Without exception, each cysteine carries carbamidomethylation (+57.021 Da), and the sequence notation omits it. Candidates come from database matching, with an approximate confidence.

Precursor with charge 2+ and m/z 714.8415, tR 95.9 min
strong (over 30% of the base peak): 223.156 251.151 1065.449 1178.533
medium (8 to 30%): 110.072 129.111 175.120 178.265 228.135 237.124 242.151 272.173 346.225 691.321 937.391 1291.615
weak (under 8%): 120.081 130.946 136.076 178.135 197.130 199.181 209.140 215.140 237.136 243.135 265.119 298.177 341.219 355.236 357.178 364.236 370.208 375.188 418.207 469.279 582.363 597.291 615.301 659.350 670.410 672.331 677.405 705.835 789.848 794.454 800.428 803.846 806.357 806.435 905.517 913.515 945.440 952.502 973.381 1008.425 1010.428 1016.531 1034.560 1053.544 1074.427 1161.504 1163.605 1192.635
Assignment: HLLGAMDCIAGDR
How sure: 0.99
Modified residues: only the fixed ones
Intensity explained: 65%
Bond coverage: 9 of 12
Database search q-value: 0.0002
Observed mass: 1427.668 Da
Residues the ladder does not order: C8-I9, A10-D12
Peaks accounted for: 175.12 -> y1, 418.21 -> y4, 691.32 -> y6, 806.36 -> y7, 937.39 -> y8, 1008.43 -> y9, 1065.45 -> y10, 1178.53 -> y11, 1291.62 -> y12, 251.15 -> b2, 364.24 -> b3, 1161.50 -> y11-NH3, 346.23 -> b3-H2O, 223.16 -> a2, 705.84 -> prec-H2O 2+, 242.15 -> LGA internal, 355.24 -> LLGA internal, 357.18 -> IAGD internal, 110.07 -> immonium H

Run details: Material from Rhizobium etli CFN 42 was analysed. Proteolytic enzyme: trypsin. MS/MS on LTQ, fragmentation by HCD.